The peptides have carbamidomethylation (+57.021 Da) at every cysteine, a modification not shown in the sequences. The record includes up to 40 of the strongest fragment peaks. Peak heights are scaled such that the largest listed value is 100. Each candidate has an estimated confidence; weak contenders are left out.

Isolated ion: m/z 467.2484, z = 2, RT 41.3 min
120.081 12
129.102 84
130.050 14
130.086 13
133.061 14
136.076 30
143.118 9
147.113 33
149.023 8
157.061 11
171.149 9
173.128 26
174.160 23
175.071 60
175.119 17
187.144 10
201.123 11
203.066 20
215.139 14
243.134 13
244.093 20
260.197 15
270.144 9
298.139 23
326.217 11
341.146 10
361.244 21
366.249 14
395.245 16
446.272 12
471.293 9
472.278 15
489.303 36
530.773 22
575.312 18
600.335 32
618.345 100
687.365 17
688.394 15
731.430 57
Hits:
1) DSLEQTLK 0.99
Chemical formula: C39H68N10O16 | Calculated mass: 932.4815 Da | Precursor error: +0.8 ppm | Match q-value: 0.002 | Protein: glycine--tRNA ligase (GRS1, Q5A2A5) | Position in protein: 13-20 | Measured neutral mass: 932.482 Da | Stretches of unproven order: D1-S2
Fragment matches: 129.10 = y1-H2O, 130.09 = y1-NH3, 147.11 = y1, 173.13 = int. SL-CO, 175.07 = a2, 187.14 = int. TL-CO, 201.12 = int. SL, 203.07 = b2, 215.14 = int. TL, 243.13 = int. LE, 260.20 = y2, 298.14 = b3-H2O, 361.24 = y3, 471.29 = y4-H2O, 472.28 = y4-NH3, 489.30 = y4, 600.34 = y5-H2O, 618.35 = y5, 731.43 = y6

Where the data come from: The sample was obtained from Candida albicans. Experimental condition: strain: SC5314; material: biofilm-derived extracellular vesicles; medium: RPMI 1640 with HEPES; time: 48 h biofilm growth. Proteins were cut into peptides with trypsin. Mass spectrometer: Q Exactive HF.